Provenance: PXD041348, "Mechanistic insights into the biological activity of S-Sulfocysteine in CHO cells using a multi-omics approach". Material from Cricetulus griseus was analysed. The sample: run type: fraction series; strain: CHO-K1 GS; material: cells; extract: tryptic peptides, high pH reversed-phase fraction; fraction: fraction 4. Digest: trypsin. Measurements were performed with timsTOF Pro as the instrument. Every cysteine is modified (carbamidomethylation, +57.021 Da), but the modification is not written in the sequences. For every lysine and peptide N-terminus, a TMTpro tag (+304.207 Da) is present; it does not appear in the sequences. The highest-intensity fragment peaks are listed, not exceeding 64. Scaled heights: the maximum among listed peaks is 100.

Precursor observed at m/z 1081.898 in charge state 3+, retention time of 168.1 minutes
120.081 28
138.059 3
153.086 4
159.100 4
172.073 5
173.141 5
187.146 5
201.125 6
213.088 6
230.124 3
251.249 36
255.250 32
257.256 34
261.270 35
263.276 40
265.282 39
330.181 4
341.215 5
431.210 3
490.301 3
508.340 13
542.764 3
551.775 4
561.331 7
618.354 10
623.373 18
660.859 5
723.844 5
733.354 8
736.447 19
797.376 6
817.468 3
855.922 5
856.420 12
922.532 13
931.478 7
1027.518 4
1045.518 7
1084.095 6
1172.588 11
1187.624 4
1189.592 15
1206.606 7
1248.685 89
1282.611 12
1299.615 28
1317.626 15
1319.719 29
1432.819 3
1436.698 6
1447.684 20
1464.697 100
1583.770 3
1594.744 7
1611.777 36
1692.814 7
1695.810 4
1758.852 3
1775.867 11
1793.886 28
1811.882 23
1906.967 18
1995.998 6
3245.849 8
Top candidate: ANAGPDTNGSQFFVTLAPTQWLDGK
Posterior probability: 99%
Mods: only the fixed ones; Molecular formula: C134[13C]14H225N33[15N]4O44; Calculated mass: 3242.6857 Da; Share of listed intensity explained: 61%; Source protein: Peptidyl-prolyl cis-trans isomerase (Ppil1, G3HKD0); Residues: 101-125; Taxon: Cricetulus griseus; Peptide ends: one end was not made by the enzyme; Residues the ladder does not order: A1-N2, P5-T7, G9-S10, V14-T15, P18-Q20, G24-K25
Ion assignments: immonium F at 120.08 | internal NG at 172.07 | internal VT at 201.13 | internal PD at 213.09 | b2 at 490.30 | y2 at 508.34 | b3 at 561.33 | b4 at 618.35 | y3 at 623.37 | y4 at 736.45 | y5 at 922.53 | b7 at 931.48 | b8-18 at 1027.52 | b8 at 1045.52 | b10 at 1189.59 | y8 at 1248.69 | b11-18 at 1299.62 | b11 at 1317.63 | y9 at 1319.72 | y10 at 1432.82 | a12 at 1436.70 | b12-17 at 1447.68 | b12 at 1464.70 | a13 at 1583.77 | b13-17 at 1594.74 | b13 at 1611.78 | b14-18 at 1692.81 | b15-18 at 1793.89 | b15 at 1811.88 | b16-18 at 1906.97 | b17 at 1996.00